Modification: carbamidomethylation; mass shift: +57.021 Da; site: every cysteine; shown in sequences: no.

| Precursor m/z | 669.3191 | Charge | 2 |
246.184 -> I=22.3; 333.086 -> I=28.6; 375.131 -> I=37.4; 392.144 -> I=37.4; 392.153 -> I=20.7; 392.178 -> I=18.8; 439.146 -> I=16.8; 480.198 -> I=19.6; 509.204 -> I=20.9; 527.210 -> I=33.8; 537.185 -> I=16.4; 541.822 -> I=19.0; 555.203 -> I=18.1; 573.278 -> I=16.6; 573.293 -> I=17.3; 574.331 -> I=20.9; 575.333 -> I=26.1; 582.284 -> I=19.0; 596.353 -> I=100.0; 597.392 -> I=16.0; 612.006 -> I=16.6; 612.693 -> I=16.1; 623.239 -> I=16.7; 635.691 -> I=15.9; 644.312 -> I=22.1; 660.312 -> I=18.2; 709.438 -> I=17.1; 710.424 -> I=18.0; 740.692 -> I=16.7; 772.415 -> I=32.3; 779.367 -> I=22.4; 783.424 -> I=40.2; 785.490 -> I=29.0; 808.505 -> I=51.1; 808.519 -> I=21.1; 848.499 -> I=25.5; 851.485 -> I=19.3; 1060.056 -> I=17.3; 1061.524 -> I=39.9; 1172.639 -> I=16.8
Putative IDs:
* EFDYLPPVDSR: very likely
Theoretical neutral mass: 1336.6299 Da | Precursor error: -4.7 ppm | Intensity explained: 22% | Bond coverage: 4 of 10 | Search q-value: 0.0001 | Order not fixed by the main ion series: E1-F2, L5-P6, P7-R11
Explained peaks:
mz,ion
783.424,y7
1061.524,y9
392.144,b3
527.210,a4
660.312,parent-H2O++
555.203,b4
573.293,y5
537.185,b4-H2O

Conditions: The sample material stems from Homo sapiens. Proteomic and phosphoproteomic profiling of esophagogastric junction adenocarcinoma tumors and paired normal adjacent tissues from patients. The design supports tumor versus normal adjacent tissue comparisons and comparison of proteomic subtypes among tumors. Sample conditions: material: esophagogastric junction tissue. Enzyme: trypsin. Acquisition was done on autoflex.